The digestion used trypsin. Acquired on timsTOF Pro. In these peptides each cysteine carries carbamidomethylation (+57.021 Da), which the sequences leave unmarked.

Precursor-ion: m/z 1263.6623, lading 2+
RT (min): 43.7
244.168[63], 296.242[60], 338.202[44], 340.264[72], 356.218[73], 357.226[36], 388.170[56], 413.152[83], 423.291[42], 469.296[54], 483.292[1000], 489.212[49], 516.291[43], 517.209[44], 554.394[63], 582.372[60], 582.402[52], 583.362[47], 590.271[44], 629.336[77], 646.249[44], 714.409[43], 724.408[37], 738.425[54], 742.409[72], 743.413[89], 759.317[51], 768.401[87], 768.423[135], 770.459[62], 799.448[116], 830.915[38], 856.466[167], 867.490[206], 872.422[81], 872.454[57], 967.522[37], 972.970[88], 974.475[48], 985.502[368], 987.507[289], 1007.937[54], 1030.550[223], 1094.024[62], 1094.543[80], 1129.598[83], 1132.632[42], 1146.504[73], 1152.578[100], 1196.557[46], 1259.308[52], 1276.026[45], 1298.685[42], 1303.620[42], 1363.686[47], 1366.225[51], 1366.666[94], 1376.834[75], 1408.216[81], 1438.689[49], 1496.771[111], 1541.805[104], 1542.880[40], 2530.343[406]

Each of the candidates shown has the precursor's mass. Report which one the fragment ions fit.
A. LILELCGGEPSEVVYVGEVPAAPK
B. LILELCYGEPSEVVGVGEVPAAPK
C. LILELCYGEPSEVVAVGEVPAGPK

A, peptide LILELCGGEPSEVVYVGEVPAAPK. Matches (b and y ions) = 16 for A, 10 for B and 6 for C.

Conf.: confident
Identified fragments: 244.168 (y2 +PK), 483.292 (y5 +PAA), 582.372 (y6 +V), 768.423 (y8 +GE), 867.490 (y9 +V), 1030.550 (y10 +Y), 1541.805 (y15), 972.970 (y19^2), 1094.024 (y21^2 +EL), 340.264 (b3 +LIL), 469.296 (b4 +E), 742.409 (b6 +LC), 799.448 (b7 +G), 856.466 (b8 +G), 985.502 (b9 +E), 1496.771 (b14), 724.408 (b6-H2O), 356.218 (int ILE)